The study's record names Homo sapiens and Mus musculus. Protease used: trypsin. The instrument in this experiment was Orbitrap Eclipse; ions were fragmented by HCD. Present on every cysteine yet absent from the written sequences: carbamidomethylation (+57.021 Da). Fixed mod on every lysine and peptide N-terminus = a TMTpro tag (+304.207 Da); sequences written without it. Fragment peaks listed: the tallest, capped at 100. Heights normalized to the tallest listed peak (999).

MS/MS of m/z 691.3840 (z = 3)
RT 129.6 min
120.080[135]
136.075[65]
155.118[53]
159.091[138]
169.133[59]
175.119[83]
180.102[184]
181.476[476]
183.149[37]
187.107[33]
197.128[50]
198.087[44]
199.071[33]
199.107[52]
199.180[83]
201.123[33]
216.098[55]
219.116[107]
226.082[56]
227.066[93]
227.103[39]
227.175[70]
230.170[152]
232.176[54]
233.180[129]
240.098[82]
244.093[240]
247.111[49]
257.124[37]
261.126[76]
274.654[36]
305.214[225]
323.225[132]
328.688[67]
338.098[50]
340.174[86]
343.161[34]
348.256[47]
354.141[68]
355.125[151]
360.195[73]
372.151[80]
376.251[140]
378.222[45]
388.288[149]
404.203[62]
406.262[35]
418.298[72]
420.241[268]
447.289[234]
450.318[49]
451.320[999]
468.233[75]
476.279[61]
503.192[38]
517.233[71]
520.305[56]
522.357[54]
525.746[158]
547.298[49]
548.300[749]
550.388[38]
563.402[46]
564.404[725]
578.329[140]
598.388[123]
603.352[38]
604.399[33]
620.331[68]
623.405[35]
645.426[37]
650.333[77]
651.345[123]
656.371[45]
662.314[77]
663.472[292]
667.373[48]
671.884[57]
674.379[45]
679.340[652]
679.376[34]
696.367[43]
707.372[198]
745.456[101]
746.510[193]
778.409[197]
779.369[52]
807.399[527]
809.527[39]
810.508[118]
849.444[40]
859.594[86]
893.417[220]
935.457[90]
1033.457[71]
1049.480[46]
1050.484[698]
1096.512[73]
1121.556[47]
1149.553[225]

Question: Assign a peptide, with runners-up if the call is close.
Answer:
* DQMQQDVIM(ox)VLK - 0.99

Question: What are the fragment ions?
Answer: 451.320 y1, 548.300 b2, 564.404 y2, 1050.484 b6, 679.340 b3, 807.399 b4, 663.472 y3, 420.241 b1, 244.093 QD internal, 1149.553 b7, 305.214 tag ion, 746.510 y4-CH4SO, 651.345 a3, 810.508 y4, 219.116 M(ox)V-CO internal, 935.457 b5, 859.594 y5-CH4SO, 372.151 QQD internal, 662.314 b3-NH3, 261.126 IM(ox) internal, 360.195 VIM(ox) internal, 1033.457 b6-NH3, 520.305 a2, 216.098 QD-CO internal, 247.111 M(ox)V internal, 1121.556 a7, 503.192 MQQD internal, 257.124 QQ internal, 343.161 QDV internal

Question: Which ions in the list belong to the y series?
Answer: y1, y2, y3 and y4.

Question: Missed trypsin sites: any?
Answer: Zero missed sites.